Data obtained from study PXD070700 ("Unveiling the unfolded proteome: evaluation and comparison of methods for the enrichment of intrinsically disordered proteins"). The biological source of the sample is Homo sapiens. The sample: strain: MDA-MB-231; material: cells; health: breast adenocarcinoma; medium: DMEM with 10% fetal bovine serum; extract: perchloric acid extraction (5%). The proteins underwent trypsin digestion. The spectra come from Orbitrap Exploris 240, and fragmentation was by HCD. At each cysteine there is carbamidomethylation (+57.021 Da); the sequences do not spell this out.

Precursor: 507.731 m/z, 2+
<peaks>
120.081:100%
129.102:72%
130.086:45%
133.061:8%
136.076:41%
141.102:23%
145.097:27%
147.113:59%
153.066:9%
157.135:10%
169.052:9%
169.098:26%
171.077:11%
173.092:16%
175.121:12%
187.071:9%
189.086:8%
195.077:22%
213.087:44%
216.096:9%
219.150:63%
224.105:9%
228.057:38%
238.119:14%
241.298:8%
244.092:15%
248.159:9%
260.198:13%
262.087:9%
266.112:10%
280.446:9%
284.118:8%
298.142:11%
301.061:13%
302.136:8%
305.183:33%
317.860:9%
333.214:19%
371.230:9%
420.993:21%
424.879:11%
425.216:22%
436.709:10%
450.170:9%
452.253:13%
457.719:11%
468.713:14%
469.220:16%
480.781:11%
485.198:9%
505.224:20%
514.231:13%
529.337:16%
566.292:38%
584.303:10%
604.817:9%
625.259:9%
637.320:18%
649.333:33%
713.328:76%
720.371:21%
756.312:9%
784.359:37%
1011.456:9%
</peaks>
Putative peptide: [Acetyl]-STAM[Oxidation]NFGTK
Confidence: firm
Protein: Cytochrome c oxidase assembly protein COX19 (COX19, Q49B96)
Location: 2-10
Taxon: Homo sapiens
Neutral mass: 1013.447 Da
Order taken from the database: S1-T2
Marked peaks: immonium F 120.081; y1-18 129.102; y1-17 130.086; y1 147.113; b2-18 213.087; y2 248.159; b3 302.136; y3 305.183; y4 452.253; y5 566.292; y6-64 649.333; y6 713.328; y7-64 720.371; y7 784.359